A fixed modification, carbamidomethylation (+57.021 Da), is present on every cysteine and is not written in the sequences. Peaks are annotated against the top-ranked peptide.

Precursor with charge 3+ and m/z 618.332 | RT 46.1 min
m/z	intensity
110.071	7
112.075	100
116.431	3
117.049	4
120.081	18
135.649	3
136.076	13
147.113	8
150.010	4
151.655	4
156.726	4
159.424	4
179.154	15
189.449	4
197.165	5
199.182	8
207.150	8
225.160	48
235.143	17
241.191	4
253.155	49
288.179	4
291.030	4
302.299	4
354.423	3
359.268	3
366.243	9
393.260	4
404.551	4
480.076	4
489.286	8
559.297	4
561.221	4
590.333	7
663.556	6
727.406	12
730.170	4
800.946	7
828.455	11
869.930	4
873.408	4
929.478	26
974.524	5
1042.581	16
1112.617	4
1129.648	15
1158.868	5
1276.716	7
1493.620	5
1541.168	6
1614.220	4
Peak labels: imm. H 110.071, a1 112.075, imm. F 120.081, y1 147.113, a2 225.160, b2-H2O 235.143, b2 253.155, b3 366.243, y4 489.286, y5 590.333, y6 727.406, y15²⁺ 800.946, y7 828.455, y8 929.478, y9 1042.581
Candidate: [Acetyl]-PLLGGPFSLTTHTGERK (confidence 90%)
Modified residues: acetylation on the N-terminus; Theoretical neutral mass: 1851.9843 Da; Protein match: Protein SCO1 homolog, mitochondrial (SCO1, O75880); Residues: 134-150; Species: Homo sapiens; Order not shown by the fragments: P1-L2, G4-S8, G14-R16

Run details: The origin of the sample is Homo sapiens. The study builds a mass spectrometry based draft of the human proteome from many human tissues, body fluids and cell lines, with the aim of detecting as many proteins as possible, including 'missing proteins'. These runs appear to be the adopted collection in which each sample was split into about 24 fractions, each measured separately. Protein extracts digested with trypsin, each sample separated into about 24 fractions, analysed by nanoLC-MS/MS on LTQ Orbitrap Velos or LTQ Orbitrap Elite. enzyme=trypsin. Frag. method: HCD.